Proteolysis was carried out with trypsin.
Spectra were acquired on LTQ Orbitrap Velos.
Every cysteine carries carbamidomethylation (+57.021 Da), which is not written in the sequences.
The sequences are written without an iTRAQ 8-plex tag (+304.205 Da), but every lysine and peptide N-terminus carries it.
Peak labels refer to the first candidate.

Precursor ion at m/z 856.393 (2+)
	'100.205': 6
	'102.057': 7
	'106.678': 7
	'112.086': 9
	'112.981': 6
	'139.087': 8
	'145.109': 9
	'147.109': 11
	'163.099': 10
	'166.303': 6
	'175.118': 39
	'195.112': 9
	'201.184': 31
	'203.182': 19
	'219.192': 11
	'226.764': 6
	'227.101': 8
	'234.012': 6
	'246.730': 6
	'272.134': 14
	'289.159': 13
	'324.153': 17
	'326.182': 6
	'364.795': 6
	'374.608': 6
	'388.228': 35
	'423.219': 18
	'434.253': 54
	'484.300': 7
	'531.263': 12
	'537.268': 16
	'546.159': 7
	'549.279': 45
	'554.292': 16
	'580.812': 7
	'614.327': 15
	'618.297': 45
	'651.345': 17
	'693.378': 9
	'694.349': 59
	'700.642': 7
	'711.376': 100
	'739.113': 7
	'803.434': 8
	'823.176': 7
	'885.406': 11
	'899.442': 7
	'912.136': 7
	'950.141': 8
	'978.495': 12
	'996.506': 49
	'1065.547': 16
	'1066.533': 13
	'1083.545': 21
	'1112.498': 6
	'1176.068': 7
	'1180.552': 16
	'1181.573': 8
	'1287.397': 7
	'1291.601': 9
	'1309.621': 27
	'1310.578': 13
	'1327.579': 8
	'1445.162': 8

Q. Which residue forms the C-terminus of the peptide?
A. Arginine, i.e. R.

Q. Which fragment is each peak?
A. 175.12: y1, 289.16: y2, 388.23: y3, 614.33: y5, 711.38: y6, 996.51: y9, 434.25: b1, 549.28: b2, 272.13: y2-NH3, 694.35: y6-NH3, 978.50: y9-H2O, 1180.55: y11-H3PO4, 531.26: b2-H2O, 618.30: b3-H3PO4, 195.11: internal PP, 227.10: internal PE, 324.15: internal PPE, 423.22: internal PPEV, 537.27: internal PPEVN, 112.09: imm R-NH3

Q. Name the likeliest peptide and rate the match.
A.
  EDS[Phospho]PSTPPEVNR (0.99)

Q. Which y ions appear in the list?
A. y1, y2, y3, y5, y6 and y9.

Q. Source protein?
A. MHD domain-containing protein (PTTT1_LOCUS26029, A0A8J9S881), residues 84 to 95.